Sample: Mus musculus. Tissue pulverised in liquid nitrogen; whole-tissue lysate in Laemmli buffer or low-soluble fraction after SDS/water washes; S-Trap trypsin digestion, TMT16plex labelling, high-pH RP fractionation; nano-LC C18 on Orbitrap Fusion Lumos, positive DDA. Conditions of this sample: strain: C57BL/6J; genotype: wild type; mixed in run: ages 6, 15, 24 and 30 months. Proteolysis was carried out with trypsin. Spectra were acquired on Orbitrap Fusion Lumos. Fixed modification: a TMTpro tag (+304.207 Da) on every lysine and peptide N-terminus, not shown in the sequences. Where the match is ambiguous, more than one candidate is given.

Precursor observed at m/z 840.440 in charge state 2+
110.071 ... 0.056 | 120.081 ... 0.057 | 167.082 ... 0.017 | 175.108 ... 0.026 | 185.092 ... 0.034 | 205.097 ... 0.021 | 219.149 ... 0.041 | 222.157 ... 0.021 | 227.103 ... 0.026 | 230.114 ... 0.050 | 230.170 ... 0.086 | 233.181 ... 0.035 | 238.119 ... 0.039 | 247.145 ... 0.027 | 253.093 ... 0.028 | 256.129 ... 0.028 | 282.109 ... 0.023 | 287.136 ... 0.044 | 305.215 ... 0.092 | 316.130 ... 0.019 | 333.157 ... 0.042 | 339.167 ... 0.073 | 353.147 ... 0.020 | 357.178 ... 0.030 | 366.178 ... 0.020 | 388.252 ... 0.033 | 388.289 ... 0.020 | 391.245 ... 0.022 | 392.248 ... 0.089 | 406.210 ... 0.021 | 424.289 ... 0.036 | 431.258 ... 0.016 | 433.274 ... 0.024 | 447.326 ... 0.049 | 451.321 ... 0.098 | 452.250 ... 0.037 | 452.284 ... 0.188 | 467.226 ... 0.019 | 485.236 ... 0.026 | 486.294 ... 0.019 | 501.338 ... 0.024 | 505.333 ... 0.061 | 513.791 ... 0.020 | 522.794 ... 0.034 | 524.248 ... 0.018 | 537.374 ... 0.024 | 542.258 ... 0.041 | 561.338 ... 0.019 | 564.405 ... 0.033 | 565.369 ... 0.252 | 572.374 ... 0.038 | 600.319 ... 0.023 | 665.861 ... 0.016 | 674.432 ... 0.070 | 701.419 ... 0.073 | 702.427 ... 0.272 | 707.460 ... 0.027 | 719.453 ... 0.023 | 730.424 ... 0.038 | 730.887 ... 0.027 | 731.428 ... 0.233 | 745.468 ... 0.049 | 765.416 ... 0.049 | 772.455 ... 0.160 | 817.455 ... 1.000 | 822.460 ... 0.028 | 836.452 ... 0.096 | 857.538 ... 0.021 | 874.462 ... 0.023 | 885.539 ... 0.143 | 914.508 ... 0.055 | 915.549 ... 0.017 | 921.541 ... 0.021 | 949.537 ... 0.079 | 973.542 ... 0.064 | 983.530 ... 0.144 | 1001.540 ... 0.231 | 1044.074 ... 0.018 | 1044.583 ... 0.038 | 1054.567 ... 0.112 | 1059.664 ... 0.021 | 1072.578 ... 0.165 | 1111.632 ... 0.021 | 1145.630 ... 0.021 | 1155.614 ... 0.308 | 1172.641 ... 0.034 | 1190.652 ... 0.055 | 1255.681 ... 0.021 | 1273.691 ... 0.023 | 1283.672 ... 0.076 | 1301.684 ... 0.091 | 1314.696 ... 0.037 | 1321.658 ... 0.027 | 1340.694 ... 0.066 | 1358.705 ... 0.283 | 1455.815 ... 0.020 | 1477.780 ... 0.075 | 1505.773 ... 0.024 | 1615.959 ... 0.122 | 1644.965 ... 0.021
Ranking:
1. FLHDPSATQGFVG: 99%
Modifications: only the fixed ones; Monoisotopic mass: 1678.8640 Da; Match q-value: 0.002; Measured neutral mass: 1678.865 Da; Residues the ladder does not order: T8-Q9, V12-G13
Marked peaks:
110.071 immonium H
120.081 immonium F
167.082 internal PS-H2O
175.108 y2
185.092 internal PS
205.097 internal GF
219.149 internal FV-CO
230.114 internal TQ
238.119 internal PSA-H2O
247.145 internal FV
253.093 internal HD
256.129 internal PSA
287.136 internal TQG
305.215 whole tag
333.157 internal QGF
357.178 internal PSAT
366.178 internal LHD
424.289 a1
452.284 b1
485.236 internal PSATQ
537.374 a2
542.258 internal PSATQG
565.369 b2
674.432 a3
702.427 b3
817.455 b4
914.508 b5
973.542 a6
983.530 b6-H2O
1001.540 b6
1044.583 a7
1054.567 b7-H2O
1072.578 b7
1155.614 b8-H2O
1273.691 a9
1283.672 b9-H2O
1301.684 b9
1340.694 b10-H2O
1358.705 b10
1477.780 a11
1505.773 b11